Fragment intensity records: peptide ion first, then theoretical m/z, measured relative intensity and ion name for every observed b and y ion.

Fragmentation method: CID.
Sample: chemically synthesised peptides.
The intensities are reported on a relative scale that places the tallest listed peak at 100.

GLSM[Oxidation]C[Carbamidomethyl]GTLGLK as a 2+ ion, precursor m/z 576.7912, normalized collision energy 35
258.145/2 b3
260.197/2 y2
317.218/12 y3
405.180/3 b4
430.302/5 y4
448.222/9 y8 2+
491.738/100 y9 2+
531.350/3 y5
548.280/3 y10 2+
565.211/4 b5
588.372/12 y6
723.280/1 b7
748.402/26 y7
836.364/6 b8
893.386/2 b9
895.438/8 y8
982.470/17 y9
1006.470/9 b10

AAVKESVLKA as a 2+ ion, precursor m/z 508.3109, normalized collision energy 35
218.150/16 y2
242.150/13 b3
331.234/9 y3
370.245/3 b4
387.740/12 y7 2+
399.740/3 b8 2+
430.302/12 y4
437.274/47 y8 2+
463.787/5 b9 2+
472.792/33 y9 2+
499.287/44 b5
517.334/7 y5
586.320/5 b6
646.377/28 y6
685.388/35 b7
774.472/26 y7
798.472/100 b8
873.540/9 y8

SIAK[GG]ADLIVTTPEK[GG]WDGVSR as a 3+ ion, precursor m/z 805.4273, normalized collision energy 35
262.151/4 y2
272.160/4 b3
418.241/16 y4
463.769/2 b8 2+
481.246/4 y7 2+
514.298/15 b4
533.268/9 y5
585.336/9 b5
594.294/100 y9 2+
614.351/2 b11 2+
644.818/18 y10 2+
695.341/13 y11 2+
700.362/7 b6
719.347/22 y6
727.398/15 b13 2+
744.876/20 y12 2+
813.446/4 b7
848.467/2 b14 2+
857.960/5 y14 2+
915.473/9 y15 2+
926.531/18 b8
941.507/5 b15 2+
950.992/44 y16 2+
961.485/5 y7
999.021/4 b16 2+
1025.599/11 b9
1027.531/9 b17 2+
1072.061/27 y17 2+
1077.066/4 b18 2+
1090.528/5 y8
1107.579/25 y18 2+
1120.582/2 b19 2+
1126.647/7 b10
1187.580/53 y9
1227.694/11 b11
1288.628/9 y10
1389.676/11 y11
1488.744/4 y12

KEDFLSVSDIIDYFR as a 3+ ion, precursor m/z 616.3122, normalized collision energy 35
322.187/10 y2
357.184/14 y5 2+
410.216/1 b7 2+
413.727/6 y6 2+
453.732/5 b8 2+
471.240/2 y7 2+
485.251/23 y3
511.245/23 b9 2+
514.756/5 y8 2+
520.240/4 b4
564.290/3 y9 2+
567.787/37 b10 2+
600.278/76 y4
607.806/3 y10 2+
624.330/6 b11 2+
633.324/15 b5
664.348/1 y11 2+
681.843/26 b12 2+
713.362/100 y5
720.356/5 b6
763.375/11 b13 2+
819.425/13 b7
826.446/8 y6
836.909/8 b14 2+
906.457/3 b8
941.473/5 y7
1021.484/26 b9
1028.505/6 y8
1134.568/16 b10

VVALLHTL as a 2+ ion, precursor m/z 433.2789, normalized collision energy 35
132.102/2 y1
199.144/38 b2
233.150/3 y2
242.150/1 y4 2+
270.181/10 b3
334.211/2 y6 2+
367.732/11 b7 2+
370.208/6 y3
383.265/12 b4
483.293/16 y4
496.349/4 b5
596.377/11 y5
633.408/3 b6
667.414/100 y6
734.456/5 b7
766.482/2 y7